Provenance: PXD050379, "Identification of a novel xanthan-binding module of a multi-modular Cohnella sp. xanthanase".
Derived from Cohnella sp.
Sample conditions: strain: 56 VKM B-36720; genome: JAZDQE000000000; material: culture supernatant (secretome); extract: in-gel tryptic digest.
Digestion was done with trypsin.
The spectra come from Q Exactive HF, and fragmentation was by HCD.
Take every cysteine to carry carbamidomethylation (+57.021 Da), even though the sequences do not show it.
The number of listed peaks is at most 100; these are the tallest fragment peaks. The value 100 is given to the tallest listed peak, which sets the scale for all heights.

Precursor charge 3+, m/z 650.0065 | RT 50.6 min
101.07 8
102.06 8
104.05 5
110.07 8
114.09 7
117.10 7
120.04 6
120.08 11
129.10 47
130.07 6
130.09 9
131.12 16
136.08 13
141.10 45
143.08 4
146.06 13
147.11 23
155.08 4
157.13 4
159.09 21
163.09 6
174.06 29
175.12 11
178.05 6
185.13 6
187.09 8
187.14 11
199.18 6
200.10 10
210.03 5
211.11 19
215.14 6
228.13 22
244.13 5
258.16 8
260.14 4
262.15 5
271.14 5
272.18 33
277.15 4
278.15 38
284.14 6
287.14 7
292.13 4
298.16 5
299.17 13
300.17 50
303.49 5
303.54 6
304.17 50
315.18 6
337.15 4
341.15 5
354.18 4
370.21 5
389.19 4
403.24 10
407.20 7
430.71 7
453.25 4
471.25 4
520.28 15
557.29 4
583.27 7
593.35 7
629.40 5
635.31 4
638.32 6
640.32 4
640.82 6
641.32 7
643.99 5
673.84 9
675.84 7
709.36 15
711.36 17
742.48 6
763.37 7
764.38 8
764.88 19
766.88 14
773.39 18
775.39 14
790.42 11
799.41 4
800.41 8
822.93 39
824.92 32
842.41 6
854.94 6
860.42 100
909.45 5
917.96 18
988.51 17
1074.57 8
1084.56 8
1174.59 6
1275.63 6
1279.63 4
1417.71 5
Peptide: IW[Trp->Kynurenin]VQAATWKPGADIEMK
Probability correct: 0.90
Mods: oxidation to kynurenine on W2
Theoretical neutral mass: 1946.9924 Da
Precursor error: +2.7 ppm
Bond coverage: 15 of 16
Observed mass: 1946.998 Da
Residues whose order the peaks leave open: G11-A12
Annotation: [(101.07, "imm. Q"), (102.06, "imm. E"), (104.05, "imm. M"), (129.10, "y1-18"), (130.09, "y1-17"), (143.08, "int AA"), (147.11, "y1"), (155.08, "int PG"), (159.09, "imm. W"), (200.10, "int QA"), (228.13, "int VQ"), (244.13, "int AAT"), (260.14, "y2-18"), (271.14, "int QAA"), (278.15, "y2"), (299.17, "int VQA"), (304.17, "b2"), (315.18, "int WK"), (341.15, "int PGAD"), (370.21, "int VQAA"), (389.19, "y3-18"), (403.24, "b3"), (407.20, "y3"), (430.71, "y8^2"), (520.28, "y4"), (583.27, "int PGADIE"), (635.31, "y5"), (673.84, "y12^2"), (709.36, "y13^2"), (763.37, "y7"), (764.38, "y14-18^2"), (764.88, "y14-17^2"), (773.39, "y14^2"), (822.93, "y15^2"), (842.41, "y8-18"), (860.42, "y8"), (909.45, "y16-17^2"), (917.96, "y16^2"), (988.51, "y9"), (1174.59, "y10"), (1275.63, "y11"), (1417.71, "y13")]